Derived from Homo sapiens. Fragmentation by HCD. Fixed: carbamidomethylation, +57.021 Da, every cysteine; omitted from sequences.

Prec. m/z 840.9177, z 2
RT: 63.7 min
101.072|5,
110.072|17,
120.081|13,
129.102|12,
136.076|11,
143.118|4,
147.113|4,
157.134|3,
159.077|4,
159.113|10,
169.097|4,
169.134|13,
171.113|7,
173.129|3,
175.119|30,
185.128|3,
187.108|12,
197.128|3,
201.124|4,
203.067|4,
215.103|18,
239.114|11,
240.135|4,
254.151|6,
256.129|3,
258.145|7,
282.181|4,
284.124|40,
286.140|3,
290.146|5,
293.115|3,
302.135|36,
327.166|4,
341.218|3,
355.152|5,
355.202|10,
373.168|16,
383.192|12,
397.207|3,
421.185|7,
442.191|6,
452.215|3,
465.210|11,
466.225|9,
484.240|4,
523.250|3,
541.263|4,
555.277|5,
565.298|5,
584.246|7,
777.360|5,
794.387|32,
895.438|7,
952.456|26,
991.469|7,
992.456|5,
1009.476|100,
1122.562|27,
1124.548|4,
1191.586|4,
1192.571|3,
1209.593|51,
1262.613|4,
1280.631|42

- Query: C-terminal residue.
  R, arginine.

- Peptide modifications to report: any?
  None to report.

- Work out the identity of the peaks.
  y1 +R (175.119), y2 +D (290.146), y3 +M (421.185), y4 +Y (584.246), y6 +PL (794.387), y7 +T (895.438), y8 +G (952.456), y9 +G (1009.476), y10 +L (1122.562), y11 +S (1209.593), y12 +A (1280.631), b2 +VD (215.103), b3 +S (302.135), y6-NH3 (777.360), y9-H2O (991.469), y9-NH3 (992.456), y11-H2O (1191.586), y11-NH3 (1192.571), y12-H2O (1262.613), b3-H2O (284.124), b4-H2O (383.192), b6-H2O (541.263), a2 (187.108), int(VA-CO) (143.118), int(AS) (159.077), int(VA) (171.113), int(SL-CO) (173.129), int(SL) (201.124), int(DS) (203.067), int(SVA-H2O) (240.135), int(GTP) (256.129), int(SVA) (258.145), imm. Y (136.076)

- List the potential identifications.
  1) VDSVASLGGTPLYMDR | 99%

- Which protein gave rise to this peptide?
  Alanine--glyoxylate aminotransferase (AGXT, P21549), residues 182 to 197.

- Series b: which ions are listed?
  b2 and b3.